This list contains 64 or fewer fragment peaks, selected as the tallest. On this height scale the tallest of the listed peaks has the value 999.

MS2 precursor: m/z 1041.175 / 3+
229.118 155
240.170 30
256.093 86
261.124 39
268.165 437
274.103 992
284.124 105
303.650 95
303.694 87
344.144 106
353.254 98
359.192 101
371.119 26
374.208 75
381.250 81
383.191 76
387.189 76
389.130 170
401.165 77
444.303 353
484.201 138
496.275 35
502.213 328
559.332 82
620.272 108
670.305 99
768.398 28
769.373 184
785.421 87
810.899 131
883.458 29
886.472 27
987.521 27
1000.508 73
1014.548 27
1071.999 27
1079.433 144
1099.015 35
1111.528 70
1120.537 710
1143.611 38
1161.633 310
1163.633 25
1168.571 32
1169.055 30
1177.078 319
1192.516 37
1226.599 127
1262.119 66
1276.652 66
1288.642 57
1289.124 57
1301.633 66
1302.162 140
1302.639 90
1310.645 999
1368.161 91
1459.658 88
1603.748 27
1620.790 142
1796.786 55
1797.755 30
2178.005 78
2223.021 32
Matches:
* TGDLDPAVIPYLMDNTEDFKTPEDIRR (confidence 0.99)
Molecular formula: C136H213N35O47S; Species: Streptococcus mutans; Precursor neutral mass: 3120.503 Da
Assignments: 229.118: internal-DL, 256.093: b3-18, 261.124: internal-PY, 268.165: internal-PAV, 274.103: b3, 284.124: internal-DPA, 344.144: internal-DLD, 359.192: a4, 374.208: internal-IPY, 381.250: internal-PAVI, 383.191: internal-DPAV, 387.189: b4, 401.165: internal-GDLD, 444.303: y3, 484.201: b5-18, 502.213: b5, 559.332: y4, 620.272: internal-PYLMD, 670.305: b7, 768.398: y6-17, 769.373: b8, 785.421: y6, 810.899: y13^2+, 886.472: y7, 1071.999: y17^2+, 1111.528: y18-18^2+, 1120.537: y18^2+, 1143.611: y9-18, 1161.633: y9, 1168.571: y19-17^2+, 1169.055: b21^2+, 1177.078: y19^2+, 1226.599: y20^2+, 1262.119: y21^2+, 1276.652: y10, 1301.633: y22-18^2+, 1302.162: y22-17^2+, 1310.645: y22^2+, 1368.161: y23^2+, 1603.748: y13-17, 1620.790: y13, 2223.021: y18-17

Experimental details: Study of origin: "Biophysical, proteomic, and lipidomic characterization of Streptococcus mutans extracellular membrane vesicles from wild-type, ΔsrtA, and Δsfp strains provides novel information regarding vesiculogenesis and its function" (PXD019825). Taxonomy: Streptococcus mutans serotype C. Peptides were generated by digestion with trypsin. Run on Q Exactive HF.